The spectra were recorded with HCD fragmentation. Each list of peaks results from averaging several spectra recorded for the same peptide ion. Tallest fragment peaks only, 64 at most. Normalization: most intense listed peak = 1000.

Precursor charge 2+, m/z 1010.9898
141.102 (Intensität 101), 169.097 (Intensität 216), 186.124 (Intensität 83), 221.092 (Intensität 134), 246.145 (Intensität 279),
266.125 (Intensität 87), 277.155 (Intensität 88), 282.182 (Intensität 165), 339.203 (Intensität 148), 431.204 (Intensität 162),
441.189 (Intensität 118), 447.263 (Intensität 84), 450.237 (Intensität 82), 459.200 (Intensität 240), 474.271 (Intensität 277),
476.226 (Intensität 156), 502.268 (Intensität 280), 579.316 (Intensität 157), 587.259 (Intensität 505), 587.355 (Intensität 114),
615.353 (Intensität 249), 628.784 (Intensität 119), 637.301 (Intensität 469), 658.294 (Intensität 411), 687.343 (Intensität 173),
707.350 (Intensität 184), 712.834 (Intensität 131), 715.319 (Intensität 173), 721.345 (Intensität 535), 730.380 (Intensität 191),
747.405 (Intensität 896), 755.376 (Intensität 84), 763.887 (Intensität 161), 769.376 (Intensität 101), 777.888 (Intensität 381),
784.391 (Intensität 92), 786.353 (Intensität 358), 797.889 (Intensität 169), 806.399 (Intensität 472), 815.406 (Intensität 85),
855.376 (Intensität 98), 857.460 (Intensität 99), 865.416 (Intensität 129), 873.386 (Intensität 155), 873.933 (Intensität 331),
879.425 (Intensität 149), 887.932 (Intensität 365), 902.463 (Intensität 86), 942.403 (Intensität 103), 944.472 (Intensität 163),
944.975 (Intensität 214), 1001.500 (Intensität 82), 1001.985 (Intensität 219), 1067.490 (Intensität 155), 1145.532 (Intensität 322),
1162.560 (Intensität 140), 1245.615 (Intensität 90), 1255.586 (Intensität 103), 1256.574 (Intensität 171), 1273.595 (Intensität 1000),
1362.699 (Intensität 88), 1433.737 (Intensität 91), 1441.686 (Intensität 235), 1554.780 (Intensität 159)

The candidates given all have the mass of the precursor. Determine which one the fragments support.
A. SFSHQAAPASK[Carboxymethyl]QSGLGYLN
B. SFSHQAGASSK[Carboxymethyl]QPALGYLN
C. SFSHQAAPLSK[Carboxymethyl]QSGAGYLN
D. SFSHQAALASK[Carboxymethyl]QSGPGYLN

B
Count the b and y ions that match: 6 for A, 10 for B, 5 for C and 6 for D.

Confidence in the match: near certain
Identified fragments: 246.145 (y2), 282.182 (PAL internal), 339.203 (PALG internal), 431.204 (a4), 441.189 (b4-18), 447.263 (LGYL internal), 459.200 (b4), 502.268 (PALGY internal), 579.316 (y5), 587.259 (b5), 615.353 (PALGYL internal), 628.784 (b12-18^2+), 658.294 (b6), 712.834 (b14-18^2+), 715.319 (b7), 730.380 (y7-17), 747.405 (y7), 769.376 (b15-18^2+), 786.353 (b8), 797.889 (b16-18^2+), 855.376 (b9-18), 873.386 (b9), 879.425 (b17-18^2+), 942.403 (b10-18), 944.975 (b18^2+), 1001.985 (p-18^2+), 1256.574 (b12-18)